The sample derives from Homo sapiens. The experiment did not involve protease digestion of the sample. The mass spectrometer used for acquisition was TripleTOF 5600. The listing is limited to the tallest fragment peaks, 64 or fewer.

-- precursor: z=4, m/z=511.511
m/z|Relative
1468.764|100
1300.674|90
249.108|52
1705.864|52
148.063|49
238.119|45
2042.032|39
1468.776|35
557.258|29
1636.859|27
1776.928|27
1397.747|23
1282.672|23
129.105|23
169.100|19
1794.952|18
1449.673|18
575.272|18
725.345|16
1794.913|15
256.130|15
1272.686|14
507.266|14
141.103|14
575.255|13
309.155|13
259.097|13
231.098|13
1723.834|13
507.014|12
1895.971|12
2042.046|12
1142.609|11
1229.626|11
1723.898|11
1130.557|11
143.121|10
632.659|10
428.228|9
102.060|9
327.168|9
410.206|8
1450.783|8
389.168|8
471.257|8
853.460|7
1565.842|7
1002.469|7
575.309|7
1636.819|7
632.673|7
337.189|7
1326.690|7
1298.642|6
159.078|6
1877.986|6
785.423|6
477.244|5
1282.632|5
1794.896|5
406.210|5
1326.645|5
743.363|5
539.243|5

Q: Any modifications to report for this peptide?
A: None to report.

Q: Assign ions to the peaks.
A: 141.103 (b3-H2O²⁺) | 143.121 (a2) | 148.063 (y1) | 159.078 (internal-AS) | 169.100 (internal-AP) | 231.098 (y2-H2O) | 238.119 (internal-SAP-H2O) | 249.108 (y2) | 256.130 (internal-SAP) | 327.168 (internal-ASAP) | 337.189 (internal-APAP) | 389.168 (y4-H2O) | 471.257 (b5) | 507.014 (precursor-H2O⁴⁺) | 507.266 (precursor-NH3⁴⁺) | 557.258 (y6-H2O) | 575.272 (y6) | 575.309 (b19³⁺) | 632.659 (b21³⁺) | 725.345 (y8-H2O) | 743.363 (y8) | 785.423 (b8) | 853.460 (b19-H2O²⁺) | 1130.557 (y13) | 1142.609 (b12) | 1229.626 (b13) | 1272.686 (a14) | 1282.672 (b14-H2O) | 1300.674 (b14) | 1397.747 (b15) | 1450.783 (b16-H2O) | 1468.776 (b16) | 1565.842 (b17) | 1636.859 (b18) | 1705.864 (b19-H2O) | 1723.898 (b19) | 1776.928 (b20-H2O) | 1794.952 (b20) | 1877.986 (b21-H2O) | 1895.971 (b21)

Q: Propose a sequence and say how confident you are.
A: GIKGDKADKASASAPAPASATE 0.99